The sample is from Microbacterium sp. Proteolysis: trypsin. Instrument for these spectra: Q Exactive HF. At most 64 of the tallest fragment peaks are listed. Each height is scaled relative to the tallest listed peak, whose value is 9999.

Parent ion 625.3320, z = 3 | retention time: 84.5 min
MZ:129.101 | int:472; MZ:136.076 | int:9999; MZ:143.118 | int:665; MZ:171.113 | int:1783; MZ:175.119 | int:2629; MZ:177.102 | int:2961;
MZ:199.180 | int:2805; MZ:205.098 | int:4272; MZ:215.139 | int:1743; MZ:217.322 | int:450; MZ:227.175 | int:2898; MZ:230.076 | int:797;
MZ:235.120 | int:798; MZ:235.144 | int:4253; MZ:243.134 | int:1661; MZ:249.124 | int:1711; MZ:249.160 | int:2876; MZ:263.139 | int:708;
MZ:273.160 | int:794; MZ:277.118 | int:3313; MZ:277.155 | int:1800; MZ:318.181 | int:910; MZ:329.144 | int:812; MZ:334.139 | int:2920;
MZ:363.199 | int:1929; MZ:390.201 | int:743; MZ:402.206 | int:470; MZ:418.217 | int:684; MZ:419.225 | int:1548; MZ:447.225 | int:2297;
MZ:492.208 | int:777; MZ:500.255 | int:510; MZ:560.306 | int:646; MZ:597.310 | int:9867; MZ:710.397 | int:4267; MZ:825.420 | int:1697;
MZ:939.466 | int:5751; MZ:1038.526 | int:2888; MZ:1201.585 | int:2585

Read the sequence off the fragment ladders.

The precursor at m/z 625.3320, charge 3+, has a neutral mass of 1872.974 Da.

Reading from the C-terminal end, the y series starts at water plus a proton (19.018):
y1 175.119: +156.101 = R
y3 363.199: +188.080 = a gap consistent with G + M, or S + T
y4 500.255: +137.056 = H
y5 597.310: +97.055 = P
y6 710.397: +113.087 = L/I
y7 825.420: +115.023 = D
y8 939.466: +114.046 = N
y9 1038.526: +99.060 = V
y10 1201.585: +163.059 = Y
From the last y ion up to MH+: 672.40 = an unresolved gap

b series from the N-terminal end, starting value H+ (1.007):
b2 171.113: +170.106 = a gap consistent with A + V, or G + L/I
b3 318.181: +147.068 = F
b4 447.225: +129.044 = E
b5 560.306: +113.081 = L/I

Joining the ladders at b 560.306 and y 1201.585: 113.10 = L/I

The steps fix [gap 170.106]FELLYVNDLPH[gap 188.080]R, where a mass stands for residues that they leave open. L is written for L/I.

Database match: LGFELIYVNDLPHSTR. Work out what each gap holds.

170.106 = LG (calculated 170.106)
188.080 = ST (calculated 188.080)
Peptide mass: 1872.973 Da (calculated).

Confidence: almost certain, 99%
Assigned peaks: [(136.076, "imm. Y"), (143.118, "a2+"), (171.113, "b2+"), (175.119, "y1+"), (177.102, "int(GF-CO)"), (199.180, "int(LI-CO)"), (205.098, "int(GF)"), (215.139, "int(EL-CO)"), (227.175, "int(LI)"), (230.076, "int(ND)"), (235.120, "int(PH)"), (235.144, "int(YV-CO)"), (243.134, "int(EL)"), (249.124, "int(FE-CO)"), (249.160, "int(IY-CO)"), (263.139, "int(YV)"), (277.118, "int(FE)"), (277.155, "int(IY)"), (318.181, "b3+"), (329.144, "int(VND)"), (334.139, "int(GFE)"), (363.199, "y3+"), (390.201, "int(FEL)"), (447.225, "b4+"), (492.208, "int(YVND)"), (500.255, "y4+"), (560.306, "b5+"), (597.310, "y5+"), (710.397, "y6+"), (825.420, "y7+"), (939.466, "y8+"), (1038.526, "y9+"), (1201.585, "y10+")]